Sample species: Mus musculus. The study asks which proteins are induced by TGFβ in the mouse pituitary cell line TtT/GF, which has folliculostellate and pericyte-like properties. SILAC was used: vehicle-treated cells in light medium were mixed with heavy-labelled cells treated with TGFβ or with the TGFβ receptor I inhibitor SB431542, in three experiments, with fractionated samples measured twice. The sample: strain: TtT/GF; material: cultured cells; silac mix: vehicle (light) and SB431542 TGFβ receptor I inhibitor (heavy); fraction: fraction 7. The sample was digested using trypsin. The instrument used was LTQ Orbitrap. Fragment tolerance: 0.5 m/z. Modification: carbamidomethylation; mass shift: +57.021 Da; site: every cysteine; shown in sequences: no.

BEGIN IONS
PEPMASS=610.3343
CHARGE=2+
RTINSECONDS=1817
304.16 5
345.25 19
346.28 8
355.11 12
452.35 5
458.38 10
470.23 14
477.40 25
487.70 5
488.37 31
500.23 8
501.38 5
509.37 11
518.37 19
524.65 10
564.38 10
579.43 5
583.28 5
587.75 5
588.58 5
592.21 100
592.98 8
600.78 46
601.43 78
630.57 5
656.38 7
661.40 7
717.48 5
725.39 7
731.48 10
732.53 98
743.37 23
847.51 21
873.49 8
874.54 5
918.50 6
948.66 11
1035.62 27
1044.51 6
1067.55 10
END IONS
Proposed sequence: ALSTDPASPNLK[Label:13C(6)] (99%)
Modified residues: a heavy SILAC label on K12
Molecular formula: C46[13C]6H88N14O19
Calculated mass: 1218.6551 Da
Species: Mus musculus
Neutral mass: 1218.654 Da
Order not shown by the fragments: A1-L2, P6-A7, P9-L11
What each peak is: 345.25 (a4), 470.23 (b5-H2O), 477.40 (y4), 488.37 (b5), 509.37 (y10-H2O^2+), 518.37 (y10^2+), 564.38 (y5), 601.43 (precursor-H2O^2+), 656.38 (b7), 725.39 (b8-H2O), 732.53 (y7), 743.37 (b8), 847.51 (y8), 948.66 (y9), 1035.62 (y10), 1067.55 (b11)